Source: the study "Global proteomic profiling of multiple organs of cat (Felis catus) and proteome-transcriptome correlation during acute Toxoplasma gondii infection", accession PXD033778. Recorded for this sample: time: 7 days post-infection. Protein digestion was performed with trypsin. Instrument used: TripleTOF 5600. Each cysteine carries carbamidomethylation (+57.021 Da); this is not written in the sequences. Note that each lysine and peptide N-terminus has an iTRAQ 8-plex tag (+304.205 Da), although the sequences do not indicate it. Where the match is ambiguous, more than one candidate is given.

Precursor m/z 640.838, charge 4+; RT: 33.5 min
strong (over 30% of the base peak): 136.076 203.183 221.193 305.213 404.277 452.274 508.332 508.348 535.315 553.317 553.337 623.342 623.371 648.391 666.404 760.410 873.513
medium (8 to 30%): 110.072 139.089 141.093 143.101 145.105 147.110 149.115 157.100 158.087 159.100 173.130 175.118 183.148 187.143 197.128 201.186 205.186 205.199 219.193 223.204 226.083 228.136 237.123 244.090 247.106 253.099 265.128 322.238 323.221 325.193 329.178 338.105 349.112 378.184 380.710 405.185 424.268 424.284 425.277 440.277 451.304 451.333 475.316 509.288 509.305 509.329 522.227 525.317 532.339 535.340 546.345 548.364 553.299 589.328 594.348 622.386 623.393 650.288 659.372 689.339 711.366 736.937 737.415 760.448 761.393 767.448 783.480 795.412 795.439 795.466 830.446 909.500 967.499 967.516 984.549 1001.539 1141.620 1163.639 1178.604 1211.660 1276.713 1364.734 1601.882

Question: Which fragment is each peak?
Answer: {"535.315": "b2-H2O", "452.274": "b1", "136.076": "imm Y", "666.404": "b3", "305.213": "tag ion", "648.391": "b3-H2O", "873.513": "y5", "623.371": "y3", "553.337": "b2", "508.332": "y2", "110.072": "imm H", "909.500": "b5", "984.549": "y6-NH3", "795.466": "b4", "329.178": "internal TVQ", "424.284": "a1", "1364.734": "y9", "1178.604": "b8-H2O", "380.710": "y4^2"}

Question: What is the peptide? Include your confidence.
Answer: FTIENEGTYTVQIHDGK
Probability correct: 99%

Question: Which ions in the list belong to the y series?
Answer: y2, y3, y4, y5 and y9.

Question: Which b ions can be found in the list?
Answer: b1, b2, b3, b4 and b5.